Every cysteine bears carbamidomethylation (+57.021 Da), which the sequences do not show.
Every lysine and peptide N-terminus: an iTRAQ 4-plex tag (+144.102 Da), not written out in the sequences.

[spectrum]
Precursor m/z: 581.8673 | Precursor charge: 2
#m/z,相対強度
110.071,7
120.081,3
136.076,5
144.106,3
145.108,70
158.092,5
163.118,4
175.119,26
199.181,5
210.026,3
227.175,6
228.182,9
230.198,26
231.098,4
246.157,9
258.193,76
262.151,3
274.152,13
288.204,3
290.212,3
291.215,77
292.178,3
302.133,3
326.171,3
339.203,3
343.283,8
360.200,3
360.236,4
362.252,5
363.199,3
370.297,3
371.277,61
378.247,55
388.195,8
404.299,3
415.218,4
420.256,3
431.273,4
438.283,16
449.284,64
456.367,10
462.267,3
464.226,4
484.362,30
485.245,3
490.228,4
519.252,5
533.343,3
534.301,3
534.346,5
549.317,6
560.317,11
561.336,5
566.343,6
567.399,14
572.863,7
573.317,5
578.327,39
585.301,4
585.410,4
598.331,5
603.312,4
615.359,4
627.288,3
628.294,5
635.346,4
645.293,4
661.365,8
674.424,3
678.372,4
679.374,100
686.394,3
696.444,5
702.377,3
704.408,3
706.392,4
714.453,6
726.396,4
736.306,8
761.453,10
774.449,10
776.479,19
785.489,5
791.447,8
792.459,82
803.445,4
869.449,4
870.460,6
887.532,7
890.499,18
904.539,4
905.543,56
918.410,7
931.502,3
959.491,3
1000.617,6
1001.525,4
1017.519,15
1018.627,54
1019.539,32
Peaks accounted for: whole tag (145.108); internal IL-CO (199.181); internal IL (227.175); a1 (230.198); internal TE (231.098); b1 (258.193); y1 (291.215); internal TEA (302.133); a2 (343.283); y2-H2O (360.236); b2 (371.277); y2 (378.247); internal LTEA (415.218); y3-H2O (431.273); y3 (449.284); a3 (456.367); b3 (484.362); y4-H2O (560.317); b4-H2O (567.399); prec-H2O^2+ (572.863); y4 (578.327); b4 (585.410); y5-H2O (661.365); y5 (679.374); b5-H2O (696.444); b5 (714.453); y6-H2O (774.449); b6 (785.489); y6 (792.459); y7-H2O (887.532); y7 (905.543)
Peptide candidates: {"LILTEASK": "firm, 99%"}
Modifications: only the fixed ones
Monoisotopic mass: 1161.7213 Da
Mass error: -1.0 ppm
Backbone bonds with an ion: 7 of 7
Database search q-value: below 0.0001
Protein: DnaJ homolog subfamily C member 11 (Dnajc11, Q5U458)
Residues: 501-508
Measured neutral mass: 1161.720 Da
Order not fixed by the main ion series: none

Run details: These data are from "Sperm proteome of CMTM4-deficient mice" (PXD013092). The biological material was derived from Mus musculus. Experimental condition: material: sperm; itraq mix: Cmtm4 knockout and wild type. Enzymatic digestion was performed using trypsin. The measurements were made on Q Exactive.